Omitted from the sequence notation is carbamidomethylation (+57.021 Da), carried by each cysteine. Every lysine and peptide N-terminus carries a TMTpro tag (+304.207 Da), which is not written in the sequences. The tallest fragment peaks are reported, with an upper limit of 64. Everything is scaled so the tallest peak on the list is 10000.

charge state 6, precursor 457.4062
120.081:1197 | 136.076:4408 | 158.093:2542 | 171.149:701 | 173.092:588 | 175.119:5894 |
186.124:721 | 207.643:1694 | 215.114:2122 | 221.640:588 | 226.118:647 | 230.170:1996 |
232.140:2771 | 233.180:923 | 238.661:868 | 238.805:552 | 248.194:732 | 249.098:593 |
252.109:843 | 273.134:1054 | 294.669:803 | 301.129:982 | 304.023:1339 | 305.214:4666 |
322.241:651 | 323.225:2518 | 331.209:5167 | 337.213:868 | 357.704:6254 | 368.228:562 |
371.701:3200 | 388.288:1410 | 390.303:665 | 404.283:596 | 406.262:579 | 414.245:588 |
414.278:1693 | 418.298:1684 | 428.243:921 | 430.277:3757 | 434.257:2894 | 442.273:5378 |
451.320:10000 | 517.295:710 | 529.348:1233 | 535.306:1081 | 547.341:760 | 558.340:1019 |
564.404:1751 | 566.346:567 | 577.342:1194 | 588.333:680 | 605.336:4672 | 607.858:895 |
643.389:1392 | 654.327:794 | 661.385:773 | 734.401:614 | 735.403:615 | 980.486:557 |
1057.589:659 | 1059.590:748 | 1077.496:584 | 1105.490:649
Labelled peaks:
y1	175.119
y2	232.140
y3	331.209
y4	430.277
y5	529.348
y6	643.389
b1	442.273
b1^2+	221.640
b2	605.336
b3^2+	371.701
b4^2+	428.243
b13^2+	980.486
y1-17	158.093
y2-17	215.114
a1	414.278
a2	577.342
int PQ	226.118
int HN	252.109
int YH-28	273.134
int YH	301.129
immonium Y	136.076
intact tag	305.214
Suggested sequence: HYHLSSQERPQYEHNVVVGR (0.99)
Mods: only the fixed ones | Error: -1.0 ppm | Matched intensity: 50% | Cleavages seen: 11 of 19 | Measured neutral mass: 2738.394 Da

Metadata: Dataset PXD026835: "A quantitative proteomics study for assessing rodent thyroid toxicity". Sample: Rattus norvegicus. Sample conditions: strain: Wistar (RjHan:WI), male; material: liver; fraction: 2. The digestion used trypsin. Acquired on Q Exactive HF with HCD.